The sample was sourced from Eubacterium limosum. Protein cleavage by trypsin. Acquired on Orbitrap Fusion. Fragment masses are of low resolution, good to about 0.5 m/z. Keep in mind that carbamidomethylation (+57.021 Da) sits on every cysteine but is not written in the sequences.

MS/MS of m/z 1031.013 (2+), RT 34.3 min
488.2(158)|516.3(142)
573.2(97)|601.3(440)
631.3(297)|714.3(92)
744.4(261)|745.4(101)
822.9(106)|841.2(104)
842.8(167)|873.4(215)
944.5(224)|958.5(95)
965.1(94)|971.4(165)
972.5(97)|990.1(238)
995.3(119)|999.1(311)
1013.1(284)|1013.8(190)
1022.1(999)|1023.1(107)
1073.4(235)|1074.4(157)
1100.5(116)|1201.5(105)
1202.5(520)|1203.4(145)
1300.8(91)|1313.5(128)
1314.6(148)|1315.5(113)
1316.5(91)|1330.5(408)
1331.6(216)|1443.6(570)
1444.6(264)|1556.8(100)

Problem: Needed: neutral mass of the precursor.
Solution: It comes to 2060.011 Da, via (m/z − 1.00728) × 2.

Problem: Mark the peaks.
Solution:
516.3 → y4
631.3 → y5
744.4 → y6
873.4 → y7
944.5 → y8
1073.4 → y9
1202.5 → y10
1330.5 → y11
1443.6 → y12
1556.8 → y13
1313.5 → y11-NH3
488.2 → b4-NH3
601.3 → b5-NH3
714.3 → b6-NH3
971.4 → b8-NH3
1100.5 → b9-NH3
1022.1 → precursor-H2O²⁺
745.4 → y6 iso1
972.5 → b8-NH3 iso1
1074.4 → y9 iso1
1203.4 → y10 iso1
1331.6 → y11 iso1
1444.6 → y12 iso1

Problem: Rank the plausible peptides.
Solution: QTM[Oxidation]QILQEEAELDEIVR [near certain, 99%]

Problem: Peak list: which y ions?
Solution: y4, y5, y6, y7, y8, y9, y10, y11, y12 and y13.